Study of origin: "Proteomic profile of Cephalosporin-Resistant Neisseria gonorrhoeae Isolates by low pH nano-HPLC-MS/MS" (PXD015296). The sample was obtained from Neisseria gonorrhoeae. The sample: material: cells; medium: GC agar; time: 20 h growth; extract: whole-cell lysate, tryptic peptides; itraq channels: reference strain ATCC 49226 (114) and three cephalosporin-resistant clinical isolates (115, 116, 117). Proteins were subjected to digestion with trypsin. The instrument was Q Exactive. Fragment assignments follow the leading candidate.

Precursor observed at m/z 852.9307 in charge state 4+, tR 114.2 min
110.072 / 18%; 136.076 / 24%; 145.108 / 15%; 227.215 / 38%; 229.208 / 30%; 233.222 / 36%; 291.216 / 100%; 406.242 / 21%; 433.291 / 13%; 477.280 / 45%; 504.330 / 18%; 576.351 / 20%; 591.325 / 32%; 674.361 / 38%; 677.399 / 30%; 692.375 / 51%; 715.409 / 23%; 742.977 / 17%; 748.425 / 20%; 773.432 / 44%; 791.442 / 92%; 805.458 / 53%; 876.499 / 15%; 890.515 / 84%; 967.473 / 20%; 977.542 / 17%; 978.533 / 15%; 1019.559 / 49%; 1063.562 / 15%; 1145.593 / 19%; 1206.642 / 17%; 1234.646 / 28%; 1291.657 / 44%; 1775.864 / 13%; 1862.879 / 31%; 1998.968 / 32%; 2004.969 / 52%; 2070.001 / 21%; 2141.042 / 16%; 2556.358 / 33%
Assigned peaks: 291.22 = y1 | 406.24 = y2 | 477.28 = y3 | 576.35 = y4 | 677.40 = y5 | 748.43 = y6 | 805.46 = y7 | 876.50 = y8 | 977.54 = y9 | 1775.86 = y16 | 1862.88 = y17 | 967.47 = y18++ | 2004.97 = y19 | 591.33 = b4 | 692.38 = b5 | 791.44 = b6 | 890.52 = b7 | 1019.56 = b8 | 1234.65 = b11 | 1291.66 = b12 | 1998.97 = b19 | 2070.00 = b20 | 2141.04 = b21 | 674.36 = b5-H2O | 773.43 = b6-H2O | 1145.59 = b10-H2O | 136.08 = imm Y | 145.11 = whole tag
Top candidate: [iTRAQ4plex]-LGFETVVESGAGLAASLDDAAYQTAGATVADK[iTRAQ4plex] + a sodium ion in place of a proton (+21.982 Da) (site open), 0.90